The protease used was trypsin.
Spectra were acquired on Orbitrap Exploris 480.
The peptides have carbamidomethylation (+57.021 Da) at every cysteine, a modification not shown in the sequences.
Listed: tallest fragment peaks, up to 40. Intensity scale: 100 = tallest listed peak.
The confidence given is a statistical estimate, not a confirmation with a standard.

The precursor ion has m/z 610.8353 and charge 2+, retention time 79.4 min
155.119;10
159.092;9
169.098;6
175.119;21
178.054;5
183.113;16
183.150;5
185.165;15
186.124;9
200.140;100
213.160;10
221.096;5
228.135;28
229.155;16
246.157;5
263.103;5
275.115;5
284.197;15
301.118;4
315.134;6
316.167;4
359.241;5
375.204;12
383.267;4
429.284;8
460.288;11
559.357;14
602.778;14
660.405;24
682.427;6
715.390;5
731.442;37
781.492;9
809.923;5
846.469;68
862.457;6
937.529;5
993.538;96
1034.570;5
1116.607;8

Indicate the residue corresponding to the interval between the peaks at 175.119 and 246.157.
The separation is 71.038, consistent with alanine (A) at residue mass 71.037.

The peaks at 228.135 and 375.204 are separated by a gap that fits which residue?
The gap comes to 147.069. The residue that fits is phenylalanine (F), residue mass 147.068.

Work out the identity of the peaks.
175.119: y1 +R
246.157: y2 +A
359.241: y3 +I
460.288: y4 +T
559.357: y5 +V
660.405: y6 +T
731.442: y7 +A
846.469: y8 +D
993.538: y9 +F
228.135: b2 +NL
375.204: b3 +F
200.140: a2
263.103: FD internal

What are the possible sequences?
NLFDATVTIAR
Assignment confidence: 99%
Next best: none

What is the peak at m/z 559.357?
m/z 559.357 is y5: the last 5 residues (VTIAR), charge 1+.

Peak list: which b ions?
b2 and b3.

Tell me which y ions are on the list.
y1, y2, y3, y4, y5, y6, y7, y8 and y9.